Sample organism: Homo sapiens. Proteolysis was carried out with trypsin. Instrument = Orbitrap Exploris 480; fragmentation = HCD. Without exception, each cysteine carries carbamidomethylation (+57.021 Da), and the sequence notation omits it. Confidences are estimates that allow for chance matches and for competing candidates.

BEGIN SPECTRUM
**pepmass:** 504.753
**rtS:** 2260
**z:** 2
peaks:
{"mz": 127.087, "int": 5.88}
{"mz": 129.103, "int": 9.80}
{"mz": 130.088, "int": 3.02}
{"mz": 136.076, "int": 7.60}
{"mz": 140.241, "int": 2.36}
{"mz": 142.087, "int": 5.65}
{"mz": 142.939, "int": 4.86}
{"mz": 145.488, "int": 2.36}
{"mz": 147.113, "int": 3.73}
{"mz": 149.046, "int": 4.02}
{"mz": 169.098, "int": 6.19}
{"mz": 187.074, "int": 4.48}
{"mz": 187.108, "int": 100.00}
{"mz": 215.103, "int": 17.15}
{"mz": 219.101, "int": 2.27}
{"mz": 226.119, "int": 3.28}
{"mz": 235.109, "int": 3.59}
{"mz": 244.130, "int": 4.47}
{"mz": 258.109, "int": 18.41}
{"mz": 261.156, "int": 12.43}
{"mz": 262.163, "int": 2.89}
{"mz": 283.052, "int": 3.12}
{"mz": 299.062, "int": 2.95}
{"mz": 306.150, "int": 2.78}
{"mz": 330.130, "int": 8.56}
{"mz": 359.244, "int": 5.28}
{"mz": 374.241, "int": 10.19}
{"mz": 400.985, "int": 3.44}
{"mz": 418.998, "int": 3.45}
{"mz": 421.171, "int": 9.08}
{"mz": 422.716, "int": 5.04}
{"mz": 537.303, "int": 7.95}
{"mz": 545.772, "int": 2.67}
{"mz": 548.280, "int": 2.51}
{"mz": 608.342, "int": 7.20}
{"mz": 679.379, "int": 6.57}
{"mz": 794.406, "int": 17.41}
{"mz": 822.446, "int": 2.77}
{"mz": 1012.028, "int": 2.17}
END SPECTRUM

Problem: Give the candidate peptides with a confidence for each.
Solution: DVDAAYLNK
Assignment confidence: secure, 99%

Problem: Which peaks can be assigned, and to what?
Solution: 187.108 = a2, 258.109 = internal DAA, 794.406 = y7, 215.103 = b2, 261.156 = y2, 374.241 = y3, 129.103 = y1-H2O, 421.171 = internal DAAY, 330.130 = b3, 537.303 = y4, 136.076 = immonium Y, 608.342 = y5, 679.379 = y6, 244.130 = y2-NH3, 147.113 = y1, 235.109 = internal AY, 130.088 = y1-NH3

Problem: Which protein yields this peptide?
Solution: Keratin, type II cytoskeletal 4 (KRT4, P19013), residues 247 to 255.

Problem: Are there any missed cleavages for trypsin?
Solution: It has none.

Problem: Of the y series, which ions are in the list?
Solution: y1, y2, y3, y4, y5, y6 and y7.

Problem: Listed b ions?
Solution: b2 and b3.